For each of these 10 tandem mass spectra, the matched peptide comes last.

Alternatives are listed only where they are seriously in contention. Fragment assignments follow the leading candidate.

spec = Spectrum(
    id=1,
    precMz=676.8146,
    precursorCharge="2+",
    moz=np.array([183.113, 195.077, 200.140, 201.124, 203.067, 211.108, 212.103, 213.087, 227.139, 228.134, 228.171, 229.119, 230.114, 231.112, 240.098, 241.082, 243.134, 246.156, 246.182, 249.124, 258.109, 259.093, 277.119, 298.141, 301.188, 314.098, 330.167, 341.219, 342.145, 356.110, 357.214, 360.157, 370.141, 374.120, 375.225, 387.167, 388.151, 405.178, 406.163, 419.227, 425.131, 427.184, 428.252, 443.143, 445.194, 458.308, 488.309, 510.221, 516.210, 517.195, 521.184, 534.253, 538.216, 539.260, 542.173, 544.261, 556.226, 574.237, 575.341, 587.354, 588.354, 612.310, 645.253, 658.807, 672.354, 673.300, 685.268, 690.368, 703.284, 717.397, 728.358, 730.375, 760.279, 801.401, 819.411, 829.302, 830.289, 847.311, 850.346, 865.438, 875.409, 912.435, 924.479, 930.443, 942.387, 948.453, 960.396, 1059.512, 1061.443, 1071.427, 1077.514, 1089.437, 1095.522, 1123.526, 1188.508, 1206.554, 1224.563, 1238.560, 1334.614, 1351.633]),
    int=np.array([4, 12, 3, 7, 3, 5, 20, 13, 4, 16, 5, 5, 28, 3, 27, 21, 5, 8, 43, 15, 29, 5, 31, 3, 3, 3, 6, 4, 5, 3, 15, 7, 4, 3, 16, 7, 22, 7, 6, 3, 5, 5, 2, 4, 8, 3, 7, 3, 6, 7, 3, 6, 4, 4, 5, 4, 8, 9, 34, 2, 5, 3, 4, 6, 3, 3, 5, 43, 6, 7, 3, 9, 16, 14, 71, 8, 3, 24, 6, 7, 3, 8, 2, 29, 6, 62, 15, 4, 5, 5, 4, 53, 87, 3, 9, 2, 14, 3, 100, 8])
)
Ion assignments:
* 246.182 = y2+ +VK
* 375.225 = y3+ +E
* 488.309 = y4+ +L
* 575.341 = y5+ +S
* 690.368 = y6+ +D
* 819.411 = y7+ +E
* 948.453 = y8+ +E
* 1095.522 = y9+ +F
* 1224.563 = y10+ +E
* 258.109 = b2+ +QE
* 405.178 = b3+ +F
* 228.171 = y2-H2O+
* 357.214 = y3-H2O+
* 672.354 = y6-H2O+
* 801.401 = y7-H2O+
* 930.443 = y8-H2O+
* 1077.514 = y9-H2O+
* 539.260 = y9-H2O++
* 1206.554 = y10-H2O+
* 240.098 = b2-H2O+
* 241.082 = b2-NH3+
* 387.167 = b3-H2O+
* 388.151 = b3-NH3+
* 516.210 = b4-H2O+
* 517.195 = b4-NH3+
* 645.253 = b5-H2O+
* 760.279 = b6-H2O+
* 847.311 = b7-H2O+
* 960.396 = b8-H2O+
* 1089.437 = b9-H2O+
* 1188.508 = b10-H2O+
* 230.114 = a2+
* 183.113 = int SL-H2O
* 201.124 = int SL
* 203.067 = int DS
* 211.108 = int EV-H2O
* 229.119 = int EV
* 243.134 = int LE
* 249.124 = int EF-CO
* 259.093 = int EE
* 277.119 = int EF
* 330.167 = int SLE
* 356.110 = int EED-H2O
* 374.120 = int EED
* 406.163 = int EFE
* 445.194 = int EDSL
Proposed peptide: QEFEEDSLEVK, high
Monoisotopic mass: 1351.6143 Da
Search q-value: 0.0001
Protein's organism: Saccharomyces cerevisiae

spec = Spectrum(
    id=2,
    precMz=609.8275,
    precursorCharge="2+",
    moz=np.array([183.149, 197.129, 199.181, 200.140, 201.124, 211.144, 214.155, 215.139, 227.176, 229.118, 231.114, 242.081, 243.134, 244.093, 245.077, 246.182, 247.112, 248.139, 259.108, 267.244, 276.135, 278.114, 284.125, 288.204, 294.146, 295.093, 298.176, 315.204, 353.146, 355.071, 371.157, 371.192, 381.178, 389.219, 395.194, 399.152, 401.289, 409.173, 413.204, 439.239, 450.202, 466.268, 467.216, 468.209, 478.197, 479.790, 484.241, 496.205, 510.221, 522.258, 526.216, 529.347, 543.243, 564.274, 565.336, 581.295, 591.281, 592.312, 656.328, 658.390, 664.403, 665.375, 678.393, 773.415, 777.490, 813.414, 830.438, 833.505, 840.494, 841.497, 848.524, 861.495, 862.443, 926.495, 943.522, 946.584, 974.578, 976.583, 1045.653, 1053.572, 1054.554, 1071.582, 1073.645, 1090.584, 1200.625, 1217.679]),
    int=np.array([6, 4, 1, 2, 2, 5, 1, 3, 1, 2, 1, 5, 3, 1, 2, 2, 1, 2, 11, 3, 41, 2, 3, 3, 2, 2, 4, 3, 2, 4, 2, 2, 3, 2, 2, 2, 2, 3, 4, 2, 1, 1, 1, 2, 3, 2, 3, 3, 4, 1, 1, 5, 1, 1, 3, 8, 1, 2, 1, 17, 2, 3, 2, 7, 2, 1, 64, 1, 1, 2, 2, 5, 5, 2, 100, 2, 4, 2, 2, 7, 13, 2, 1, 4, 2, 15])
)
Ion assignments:
* 288.204 = y2+ +LR
* 401.289 = y3+ +L
* 529.347 = y4+ +Q
* 658.390 = y5+ +E
* 773.415 = y6+ +D
* 830.438 = y7+ +G
* 943.522 = y8+ +I
* 1071.582 = y9+ +Q
* 276.135 = b2+ +FQ
* 389.219 = b3+ +I
* 813.414 = y7-NH3+
* 926.495 = y8-NH3+
* 1053.572 = y9-H2O+
* 1054.554 = y9-NH3+
* 259.108 = b2-NH3+
* 248.139 = a2+
* 199.181 = int LL-CO
* 227.176 = int LL
* 245.077 = int DE
* 371.192 = int EQL
Proposed peptide: FQIGDEQLLR, high
Monoisotopic mass: 1217.6404 Da
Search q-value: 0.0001
Protein's organism: Saccharomyces cerevisiae

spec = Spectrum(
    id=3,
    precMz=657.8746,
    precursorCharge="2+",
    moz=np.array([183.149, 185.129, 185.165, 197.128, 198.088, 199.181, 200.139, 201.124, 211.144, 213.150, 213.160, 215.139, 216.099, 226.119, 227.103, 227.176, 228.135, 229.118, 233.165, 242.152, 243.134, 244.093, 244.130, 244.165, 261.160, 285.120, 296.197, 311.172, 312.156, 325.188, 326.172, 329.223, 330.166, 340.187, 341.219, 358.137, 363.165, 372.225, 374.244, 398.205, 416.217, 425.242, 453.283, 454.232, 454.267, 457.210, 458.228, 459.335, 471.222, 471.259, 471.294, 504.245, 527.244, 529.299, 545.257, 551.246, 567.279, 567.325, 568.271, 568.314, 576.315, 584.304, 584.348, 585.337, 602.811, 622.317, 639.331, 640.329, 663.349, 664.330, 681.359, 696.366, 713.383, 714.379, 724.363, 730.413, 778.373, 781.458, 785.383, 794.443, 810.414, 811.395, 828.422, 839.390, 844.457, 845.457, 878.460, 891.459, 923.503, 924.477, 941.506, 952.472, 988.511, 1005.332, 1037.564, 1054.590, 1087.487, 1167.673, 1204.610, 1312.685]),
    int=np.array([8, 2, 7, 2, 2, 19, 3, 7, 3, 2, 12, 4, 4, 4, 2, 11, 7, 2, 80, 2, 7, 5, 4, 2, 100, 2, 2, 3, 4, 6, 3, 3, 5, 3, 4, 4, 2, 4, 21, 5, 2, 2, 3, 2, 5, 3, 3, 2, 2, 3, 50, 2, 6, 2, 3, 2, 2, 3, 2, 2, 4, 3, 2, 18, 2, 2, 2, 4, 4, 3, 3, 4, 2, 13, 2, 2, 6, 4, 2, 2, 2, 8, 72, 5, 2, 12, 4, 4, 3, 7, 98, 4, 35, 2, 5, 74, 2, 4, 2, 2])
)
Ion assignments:
* 471.294 = y4+
* 585.337 = y5+ +N
* 714.379 = y6+ +E
* 828.422 = y7+ +N
* 471.259 = y8++ +L
* 1167.673 = y10+ +LI
* 584.348 = y10++
* 261.160 = b2+ +FL
* 374.244 = b3+ +I
* 730.413 = b6+ +LNE
* 844.457 = b7+ +N
* 941.506 = b8+ +P
* 1054.590 = b9+ +I
* 244.130 = y2-NH3+
* 453.283 = y4-H2O+
* 454.267 = y4-NH3+
* 568.314 = y5-NH3+
* 696.366 = y6-H2O+
* 810.414 = y7-H2O+
* 811.395 = y7-NH3+
* 713.383 = b6-NH3+
* 923.503 = b8-H2O+
* 924.477 = b8-NH3+
* 1037.564 = b9-NH3+
* 233.165 = a2+
* 183.149 = int PI-CO
* 199.181 = int LI-CO
* 200.139 = int LN-CO
* 211.144 = int PI
* 216.099 = int NE-CO
* 227.176 = int LI
* 228.135 = int LN
* 244.093 = int NE
* 325.188 = int NPI
* 341.219 = int ILN
* 358.137 = int NEN
* 454.232 = int ENPI
* 471.222 = int LNEN
Proposed peptide: FLILNENPINK, high
Monoisotopic mass: 1313.7343 Da
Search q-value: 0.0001
Protein's organism: Saccharomyces cerevisiae

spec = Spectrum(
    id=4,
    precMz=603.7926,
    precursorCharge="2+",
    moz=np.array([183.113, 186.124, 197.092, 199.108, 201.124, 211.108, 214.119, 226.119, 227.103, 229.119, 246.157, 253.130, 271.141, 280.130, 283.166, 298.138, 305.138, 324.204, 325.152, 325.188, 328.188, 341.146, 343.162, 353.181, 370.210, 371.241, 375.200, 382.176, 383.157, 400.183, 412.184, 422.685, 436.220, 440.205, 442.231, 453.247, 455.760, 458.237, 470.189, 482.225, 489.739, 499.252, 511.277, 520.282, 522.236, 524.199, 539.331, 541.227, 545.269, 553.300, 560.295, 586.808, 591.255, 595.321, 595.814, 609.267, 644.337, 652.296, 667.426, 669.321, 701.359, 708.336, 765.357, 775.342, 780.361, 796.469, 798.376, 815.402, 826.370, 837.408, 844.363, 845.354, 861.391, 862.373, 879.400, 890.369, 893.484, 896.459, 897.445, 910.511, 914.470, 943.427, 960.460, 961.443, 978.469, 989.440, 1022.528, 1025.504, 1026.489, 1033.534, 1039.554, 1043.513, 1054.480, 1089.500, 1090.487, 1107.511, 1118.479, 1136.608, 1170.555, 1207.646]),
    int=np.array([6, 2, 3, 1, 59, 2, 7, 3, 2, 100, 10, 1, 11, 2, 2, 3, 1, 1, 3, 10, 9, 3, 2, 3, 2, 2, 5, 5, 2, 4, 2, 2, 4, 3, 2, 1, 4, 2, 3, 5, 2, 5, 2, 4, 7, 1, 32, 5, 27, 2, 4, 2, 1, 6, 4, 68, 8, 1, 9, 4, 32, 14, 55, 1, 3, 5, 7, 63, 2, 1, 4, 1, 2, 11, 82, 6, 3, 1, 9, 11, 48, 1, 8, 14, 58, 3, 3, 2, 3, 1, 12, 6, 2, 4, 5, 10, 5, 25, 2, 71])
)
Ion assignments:
* 246.157 = y2+ +AR
* 375.200 = y3+ +E
* 522.236 = y4+ +M[Oxidation]
* 609.267 = y5+ +S
* 305.138 = y5++
* 708.336 = y6+ +V
* 765.357 = y7+ +G
* 879.400 = y8+ +N
* 440.205 = y8++
* 978.469 = y9+ +V
* 489.739 = y9++
* 1107.511 = y10+ +E
* 229.119 = b2+ +VE
* 328.188 = b3+ +V
* 442.231 = b4+ +N
* 499.252 = b5+ +G
* 458.237 = y4-CH4SO+
* 545.269 = y5-CH4SO+
* 591.255 = y5-H2O+
* 644.337 = y6-CH4SO+
* 701.359 = y7-CH4SO+
* 815.402 = y8-CH4SO+
* 861.391 = y8-H2O+
* 862.373 = y8-NH3+
* 914.470 = y9-CH4SO+
* 960.460 = y9-H2O+
* 1043.513 = y10-CH4SO+
* 1089.500 = y10-H2O+
* 1090.487 = y10-NH3+
* 211.108 = b2-H2O+
* 482.225 = b5-NH3+
* 943.427 = b9-H2O+
* 201.124 = a2+
* 186.124 = int VN-CO
* 214.119 = int VN
* 271.141 = int VNG
* 325.152 = int EVN-H2O
* 343.162 = int EVN
* 370.210 = int VNGV
* 400.183 = int EVNG
Proposed peptide: VEVNGVSM[Oxidation]EAR, high
Monoisotopic mass: 1205.5710 Da
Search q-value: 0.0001
Protein's organism: Saccharomyces cerevisiae

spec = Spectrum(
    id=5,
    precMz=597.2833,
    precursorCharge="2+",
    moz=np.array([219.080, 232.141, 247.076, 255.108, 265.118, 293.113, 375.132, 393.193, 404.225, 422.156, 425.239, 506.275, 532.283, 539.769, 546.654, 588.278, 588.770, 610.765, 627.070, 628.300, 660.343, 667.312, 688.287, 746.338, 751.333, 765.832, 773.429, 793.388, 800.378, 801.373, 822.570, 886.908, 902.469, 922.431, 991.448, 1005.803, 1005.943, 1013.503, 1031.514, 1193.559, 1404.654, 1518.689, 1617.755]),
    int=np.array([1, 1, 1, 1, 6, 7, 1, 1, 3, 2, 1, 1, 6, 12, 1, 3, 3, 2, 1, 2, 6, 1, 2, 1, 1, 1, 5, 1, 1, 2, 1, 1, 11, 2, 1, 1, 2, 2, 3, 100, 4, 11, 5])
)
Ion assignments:
* 393.193 = y3+ +SMR
* 506.275 = y4+ +I
* 793.388 = y7+ +TGE
* 922.431 = y8+ +E
* 539.769 = y9++ +R
* 688.287 = b6+
* 801.373 = b7+ +I
* 255.108 = b2-NH3+
* 588.278 = p-H2O++
* 588.770 = p-NH3++
* 1193.559 = p+
Proposed peptide: DRETGEISMR, fairly high
Monoisotopic mass: 1192.5506 Da
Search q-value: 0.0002

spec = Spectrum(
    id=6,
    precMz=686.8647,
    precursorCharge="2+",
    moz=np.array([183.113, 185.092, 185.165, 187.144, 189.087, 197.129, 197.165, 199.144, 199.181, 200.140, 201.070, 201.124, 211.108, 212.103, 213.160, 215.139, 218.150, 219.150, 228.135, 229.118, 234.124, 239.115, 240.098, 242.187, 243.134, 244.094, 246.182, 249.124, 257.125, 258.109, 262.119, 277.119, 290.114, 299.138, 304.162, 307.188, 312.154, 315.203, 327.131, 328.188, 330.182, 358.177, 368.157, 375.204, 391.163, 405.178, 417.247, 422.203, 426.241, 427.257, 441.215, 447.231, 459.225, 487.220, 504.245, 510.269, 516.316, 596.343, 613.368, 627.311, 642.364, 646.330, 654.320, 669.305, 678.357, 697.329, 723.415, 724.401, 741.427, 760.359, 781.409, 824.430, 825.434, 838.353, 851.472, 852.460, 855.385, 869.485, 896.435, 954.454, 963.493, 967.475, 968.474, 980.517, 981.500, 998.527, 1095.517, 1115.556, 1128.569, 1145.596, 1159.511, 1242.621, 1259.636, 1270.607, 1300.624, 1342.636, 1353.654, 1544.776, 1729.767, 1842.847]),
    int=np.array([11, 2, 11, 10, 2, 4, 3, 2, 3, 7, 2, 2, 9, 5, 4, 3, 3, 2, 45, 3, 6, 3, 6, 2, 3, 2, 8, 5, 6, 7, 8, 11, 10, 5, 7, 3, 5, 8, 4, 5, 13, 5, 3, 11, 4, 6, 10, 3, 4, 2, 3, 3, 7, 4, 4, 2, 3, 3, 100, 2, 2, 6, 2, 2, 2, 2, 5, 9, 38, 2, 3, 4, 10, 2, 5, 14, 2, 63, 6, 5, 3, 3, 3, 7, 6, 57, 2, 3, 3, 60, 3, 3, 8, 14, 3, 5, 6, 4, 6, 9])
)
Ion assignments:
* 304.162 = y2+ +ER
* 417.247 = y3+ +L
* 516.316 = y4+ +V
* 613.368 = y5+ +P
* 307.188 = y5++
* 741.427 = y6+ +Q
* 869.485 = y7+ +Q
* 998.527 = y8+ +E
* 1145.596 = y9+ +F
* 1259.636 = y10+ +N
* 228.135 = b2+ +LN
* 375.204 = b3+ +F
* 504.245 = b4+ +E
* 760.359 = b6+ +QQ
* 596.343 = y5-NH3+
* 723.415 = y6-H2O+
* 724.401 = y6-NH3+
* 851.472 = y7-H2O+
* 852.460 = y7-NH3+
* 426.241 = y7-H2O++
* 980.517 = y8-H2O+
* 981.500 = y8-NH3+
* 1128.569 = y9-NH3+
* 1242.621 = y10-NH3+
* 211.108 = b2-NH3+
* 358.177 = b3-NH3+
* 487.220 = b4-NH3+
* 200.140 = a2+
* 678.357 = p-NH3++
* 185.165 = int VL-CO
* 197.129 = int PV
* 213.160 = int VL
* 215.139 = int LE-CO
* 234.124 = int NF-CO
* 240.098 = int EQ-H2O
* 243.134 = int LE
* 249.124 = int FE-CO
* 257.125 = int QQ
* 258.109 = int EQ
* 262.119 = int NF
* 277.119 = int FE
* 391.163 = int NFE
* 405.178 = int FEQ
Proposed peptide: LNFEQQPVLER, high
Monoisotopic mass: 1371.7147 Da
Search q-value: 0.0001
Protein's organism: Saccharomyces cerevisiae

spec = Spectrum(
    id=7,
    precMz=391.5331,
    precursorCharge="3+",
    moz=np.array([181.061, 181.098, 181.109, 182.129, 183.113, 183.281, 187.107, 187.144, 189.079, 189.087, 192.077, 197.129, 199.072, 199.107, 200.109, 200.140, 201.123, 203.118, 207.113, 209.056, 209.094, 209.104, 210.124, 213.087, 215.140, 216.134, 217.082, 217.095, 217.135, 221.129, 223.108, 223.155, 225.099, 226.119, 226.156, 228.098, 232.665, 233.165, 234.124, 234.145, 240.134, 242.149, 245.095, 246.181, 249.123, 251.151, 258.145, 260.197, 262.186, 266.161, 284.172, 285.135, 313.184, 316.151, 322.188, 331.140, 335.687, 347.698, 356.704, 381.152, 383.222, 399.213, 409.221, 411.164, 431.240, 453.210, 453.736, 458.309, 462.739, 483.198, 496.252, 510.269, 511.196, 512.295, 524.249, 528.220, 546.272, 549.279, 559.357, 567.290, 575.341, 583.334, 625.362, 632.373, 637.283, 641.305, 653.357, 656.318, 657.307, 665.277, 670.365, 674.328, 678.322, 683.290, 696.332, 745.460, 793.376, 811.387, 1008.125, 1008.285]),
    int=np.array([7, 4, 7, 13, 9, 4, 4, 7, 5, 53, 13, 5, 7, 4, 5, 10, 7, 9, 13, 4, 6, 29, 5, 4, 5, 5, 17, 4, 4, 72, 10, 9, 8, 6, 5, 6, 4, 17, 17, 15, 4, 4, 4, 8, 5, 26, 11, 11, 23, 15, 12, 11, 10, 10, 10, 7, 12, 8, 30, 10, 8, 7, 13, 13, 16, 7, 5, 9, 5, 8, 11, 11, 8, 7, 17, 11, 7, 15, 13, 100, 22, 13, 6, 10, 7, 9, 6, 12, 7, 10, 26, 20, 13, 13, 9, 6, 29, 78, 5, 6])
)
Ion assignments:
* 284.172 = y2+ +HK
* 431.240 = y3+ +F
* 546.272 = y4+ +D
* 674.328 = y5+ +Q
* 811.387 = y6+ +H
* 462.739 = y7++ +I
* 249.123 = b2+ +TF
* 266.161 = y2-H2O+
* 656.318 = y5-H2O+
* 657.307 = y5-NH3+
* 793.376 = y6-H2O+
* 453.736 = y7-H2O++
* 221.129 = a2+
* 381.152 = int HQD
* 528.220 = int HQDF
Proposed peptide: TFIHQDFHK, high
Monoisotopic mass: 1171.5774 Da
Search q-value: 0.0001
Protein's organism: Saccharomyces cerevisiae

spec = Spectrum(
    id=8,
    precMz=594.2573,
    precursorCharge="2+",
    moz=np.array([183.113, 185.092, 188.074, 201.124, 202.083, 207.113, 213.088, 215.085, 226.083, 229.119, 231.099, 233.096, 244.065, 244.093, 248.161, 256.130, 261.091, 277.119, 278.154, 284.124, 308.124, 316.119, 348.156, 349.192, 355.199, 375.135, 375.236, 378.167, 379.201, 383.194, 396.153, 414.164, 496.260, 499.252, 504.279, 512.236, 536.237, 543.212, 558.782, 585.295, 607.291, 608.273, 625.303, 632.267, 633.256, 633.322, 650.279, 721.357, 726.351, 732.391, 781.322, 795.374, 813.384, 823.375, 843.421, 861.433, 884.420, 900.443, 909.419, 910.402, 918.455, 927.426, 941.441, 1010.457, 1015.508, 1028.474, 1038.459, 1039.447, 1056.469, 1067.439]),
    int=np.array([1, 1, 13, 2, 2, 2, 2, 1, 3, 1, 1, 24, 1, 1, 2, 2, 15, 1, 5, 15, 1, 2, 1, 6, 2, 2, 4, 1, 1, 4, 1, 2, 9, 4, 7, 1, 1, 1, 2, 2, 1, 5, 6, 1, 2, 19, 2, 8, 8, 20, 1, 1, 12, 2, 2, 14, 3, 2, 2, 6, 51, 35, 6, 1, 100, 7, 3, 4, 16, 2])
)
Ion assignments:
* 278.154 = y2+ +MK
* 349.192 = y3+ +A
* 496.260 = y4+ +F
* 625.303 = y5+ +E
* 726.351 = y6+ +T
* 813.384 = y7+ +S
* 927.426 = y8+ +N
* 1056.469 = y9+ +E
* 261.091 = b2+ +ME
* 375.135 = b3+ +N
* 607.291 = y5-H2O+
* 608.273 = y5-NH3+
* 795.374 = y7-H2O+
* 909.419 = y8-H2O+
* 910.402 = y8-NH3+
* 1038.459 = y9-H2O+
* 1039.447 = y9-NH3+
* 233.096 = a2+
* 348.156 = int EFA
* 378.167 = int TEF
Proposed peptide: MENSTEFAMK, high
Monoisotopic mass: 1186.4998 Da
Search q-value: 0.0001
Protein's organism: Saccharomyces cerevisiae

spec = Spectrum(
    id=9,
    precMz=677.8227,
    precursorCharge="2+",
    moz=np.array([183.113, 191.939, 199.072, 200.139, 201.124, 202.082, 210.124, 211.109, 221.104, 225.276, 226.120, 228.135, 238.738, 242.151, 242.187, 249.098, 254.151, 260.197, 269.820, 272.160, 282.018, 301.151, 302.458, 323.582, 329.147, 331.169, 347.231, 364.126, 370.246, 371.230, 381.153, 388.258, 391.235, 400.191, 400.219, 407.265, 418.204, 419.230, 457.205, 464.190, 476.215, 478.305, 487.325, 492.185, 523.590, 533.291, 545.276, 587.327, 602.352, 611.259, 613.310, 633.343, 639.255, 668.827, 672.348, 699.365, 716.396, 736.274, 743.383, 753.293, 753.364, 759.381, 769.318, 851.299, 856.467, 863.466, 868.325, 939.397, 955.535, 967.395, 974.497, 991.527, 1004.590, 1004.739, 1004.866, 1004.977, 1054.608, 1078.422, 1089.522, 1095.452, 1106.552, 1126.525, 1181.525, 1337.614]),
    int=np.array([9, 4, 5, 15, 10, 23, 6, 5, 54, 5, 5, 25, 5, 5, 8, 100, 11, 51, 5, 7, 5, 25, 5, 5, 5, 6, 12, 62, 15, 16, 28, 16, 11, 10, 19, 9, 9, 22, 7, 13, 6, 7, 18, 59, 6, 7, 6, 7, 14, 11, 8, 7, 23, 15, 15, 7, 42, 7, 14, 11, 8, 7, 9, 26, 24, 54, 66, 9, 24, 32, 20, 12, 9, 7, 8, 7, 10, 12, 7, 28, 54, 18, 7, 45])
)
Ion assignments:
* 260.197 = y2+ +IK
* 388.258 = y3+ +Q
* 487.325 = y4+ +V
* 602.352 = y5+ +D
* 716.396 = y6+ +N
* 863.466 = y7+ +F
* 991.527 = y8+ +Q
* 1106.552 = y9+ +D
* 249.098 = b2+ +[Gln->pyro-Glu]-QH
* 364.126 = b3+ +D
* 492.185 = b4+ +Q
* 639.255 = b5+ +F
* 753.293 = b6+ +N
* 868.325 = b7+ +D
* 967.395 = b8+ +V
* 1095.452 = b9+ +Q
* 242.187 = y2-H2O+
* 370.246 = y3-H2O+
* 371.230 = y3-NH3+
* 699.365 = y6-NH3+
* 974.497 = y8-NH3+
* 1089.522 = y9-NH3+
* 613.310 = y10-H2O++
* 736.274 = b6-NH3+
* 851.299 = b7-NH3+
* 1078.422 = b9-NH3+
* 221.104 = a2+
* 464.190 = a4+
* 611.259 = a5+
* 939.397 = a8+
* 200.139 = int VQ-CO
* 228.135 = int VQ
* 242.151 = int QI
* 329.147 = int NDV
* 381.153 = int HDQ
* 457.205 = int NDVQ
* 476.215 = int FNDV
Proposed peptide: [Gln->pyro-Glu]-QHDQFNDVQIK, high
Monoisotopic mass: 1353.6313 Da
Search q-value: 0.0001
Protein's organism: Saccharomyces cerevisiae

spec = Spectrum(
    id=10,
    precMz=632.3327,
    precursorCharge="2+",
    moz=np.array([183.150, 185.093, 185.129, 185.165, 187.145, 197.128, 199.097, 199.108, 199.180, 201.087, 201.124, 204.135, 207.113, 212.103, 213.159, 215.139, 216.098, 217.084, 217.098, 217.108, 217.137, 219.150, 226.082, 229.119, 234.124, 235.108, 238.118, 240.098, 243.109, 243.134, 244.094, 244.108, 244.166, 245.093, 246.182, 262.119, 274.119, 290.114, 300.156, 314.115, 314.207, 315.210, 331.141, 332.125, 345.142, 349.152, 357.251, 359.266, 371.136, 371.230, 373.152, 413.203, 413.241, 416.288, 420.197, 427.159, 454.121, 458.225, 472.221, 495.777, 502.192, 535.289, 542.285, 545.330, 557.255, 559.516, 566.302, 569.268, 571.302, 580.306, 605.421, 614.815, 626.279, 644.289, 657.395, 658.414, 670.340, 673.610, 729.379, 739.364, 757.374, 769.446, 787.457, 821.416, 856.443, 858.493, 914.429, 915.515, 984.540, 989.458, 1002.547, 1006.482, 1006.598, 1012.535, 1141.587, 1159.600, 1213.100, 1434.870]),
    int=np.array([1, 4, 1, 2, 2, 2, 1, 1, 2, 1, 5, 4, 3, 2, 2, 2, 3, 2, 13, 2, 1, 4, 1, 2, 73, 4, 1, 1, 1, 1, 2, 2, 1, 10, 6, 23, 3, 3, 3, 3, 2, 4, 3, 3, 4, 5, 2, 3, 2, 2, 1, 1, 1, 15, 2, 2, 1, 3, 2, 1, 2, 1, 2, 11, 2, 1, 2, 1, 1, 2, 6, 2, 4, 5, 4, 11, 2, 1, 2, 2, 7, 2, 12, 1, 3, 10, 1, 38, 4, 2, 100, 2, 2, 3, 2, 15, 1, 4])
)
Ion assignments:
* 246.182 = y2+ +VK
* 359.266 = y3+ +L
* 416.288 = y4+ +G
* 545.330 = y5+ +E
* 658.414 = y6+ +I
* 787.457 = y7+ +E
* 858.493 = y8+ +A
* 915.515 = y9+ +G
* 1002.547 = y10+ +S
* 262.119 = b2+ +NF
* 349.152 = b3+ +S
* 769.446 = y7-H2O+
* 984.540 = y10-H2O+
* 566.302 = y11-H2O++
* 244.108 = b2-H2O+
* 245.093 = b2-NH3+
* 331.141 = b3-H2O+
* 332.125 = b3-NH3+
* 234.124 = a2+
* 185.165 = int LV-CO
* 201.087 = int AE
* 207.113 = int FS-CO
* 213.159 = int LV
* 215.139 = int EI-CO
* 216.098 = int SGA
* 217.098 = int FS-H2O
* 235.108 = int FS
* 243.134 = int EI
* 300.156 = int IEG
* 345.142 = int SGAE
* 413.241 = int IEGL
Proposed peptide: NFSGAEIEGLVK, high
Monoisotopic mass: 1262.6507 Da
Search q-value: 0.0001
Protein's organism: Saccharomyces cerevisiae

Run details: This sample is of Saccharomyces cerevisiae origin. Digestion protease: trypsin. Run on Orbitrap Fusion Lumos. Fragment m/z values are singly charged equivalents where a charge could be assigned, and as recorded otherwise.